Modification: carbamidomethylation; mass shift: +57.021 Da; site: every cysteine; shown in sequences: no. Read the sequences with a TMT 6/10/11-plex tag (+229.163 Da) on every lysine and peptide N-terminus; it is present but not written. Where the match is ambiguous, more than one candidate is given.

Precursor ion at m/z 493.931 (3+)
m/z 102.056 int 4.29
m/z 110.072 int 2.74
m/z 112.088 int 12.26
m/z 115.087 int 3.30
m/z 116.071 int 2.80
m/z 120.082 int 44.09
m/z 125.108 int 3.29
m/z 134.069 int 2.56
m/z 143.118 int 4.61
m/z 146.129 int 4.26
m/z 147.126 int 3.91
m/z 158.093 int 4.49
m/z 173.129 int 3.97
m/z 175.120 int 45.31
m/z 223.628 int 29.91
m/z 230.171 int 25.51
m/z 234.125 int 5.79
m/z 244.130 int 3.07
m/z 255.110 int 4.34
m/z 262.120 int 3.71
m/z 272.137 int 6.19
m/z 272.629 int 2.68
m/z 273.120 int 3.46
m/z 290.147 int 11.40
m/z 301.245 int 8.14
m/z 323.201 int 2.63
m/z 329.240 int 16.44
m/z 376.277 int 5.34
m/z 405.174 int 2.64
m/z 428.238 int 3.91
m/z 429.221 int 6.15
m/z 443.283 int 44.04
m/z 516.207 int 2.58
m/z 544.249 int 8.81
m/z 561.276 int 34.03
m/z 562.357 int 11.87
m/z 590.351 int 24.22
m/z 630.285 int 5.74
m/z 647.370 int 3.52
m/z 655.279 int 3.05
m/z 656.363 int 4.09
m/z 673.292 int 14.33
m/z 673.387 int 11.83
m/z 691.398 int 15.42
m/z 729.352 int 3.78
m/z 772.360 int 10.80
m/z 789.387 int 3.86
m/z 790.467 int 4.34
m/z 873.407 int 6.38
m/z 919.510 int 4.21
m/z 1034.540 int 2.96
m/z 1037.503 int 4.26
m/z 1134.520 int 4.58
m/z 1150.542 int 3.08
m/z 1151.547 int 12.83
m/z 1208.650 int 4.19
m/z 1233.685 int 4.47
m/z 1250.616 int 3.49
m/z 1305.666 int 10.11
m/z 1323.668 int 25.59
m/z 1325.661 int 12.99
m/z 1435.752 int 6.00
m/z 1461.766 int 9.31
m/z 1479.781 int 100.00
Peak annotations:
102.056 → immonium E
112.088 → immonium R-NH3
120.082 → immonium F
158.093 → y1-NH3
175.120 → y1
223.628 → y3 2+
230.171 → whole tag
234.125 → int. NF-CO
262.120 → int. NF
272.137 → y2-H2O
272.629 → y4-NH3 2+
273.120 → y2-NH3
290.147 → y2
301.245 → a1
329.240 → b1
428.238 → y3-H2O
429.221 → y3-NH3
443.283 → b2
516.207 → int. EDRD
544.249 → y4-NH3
561.276 → y4
562.357 → a3
590.351 → b3
673.292 → y5-NH3
673.387 → b4-H2O
691.398 → b4
772.360 → y6-NH3
789.387 → y6
790.467 → b5
873.407 → y7-NH3
919.510 → b6
1034.540 → b7
1037.503 → y8
1134.520 → y9-NH3
1151.547 → y9
1305.666 → b9
1479.781 → prec
Possible sequences: {"VNFTVEDRDR": "99%"}
PTMs: only the fixed ones
Molecular formula: C60[13C]4H103N18[15N]O21
Monoisotopic mass: 1478.7680 Da
Share of listed intensity explained: 80%
Protein match: Outer membrane protein assembly factor BamC (bamC, Q0KCC5)
Precursor neutral mass: 1478.771 Da

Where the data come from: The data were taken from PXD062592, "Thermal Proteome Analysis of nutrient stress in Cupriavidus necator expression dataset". The origin of the sample is Cupriavidus necator H16. Experimental condition: strain: H16; material: cells. The protein sample was treated with trypsin for digestion. Instrument | Q Exactive. Fragments with a clear isotope pattern were recalculated as singly charged ions.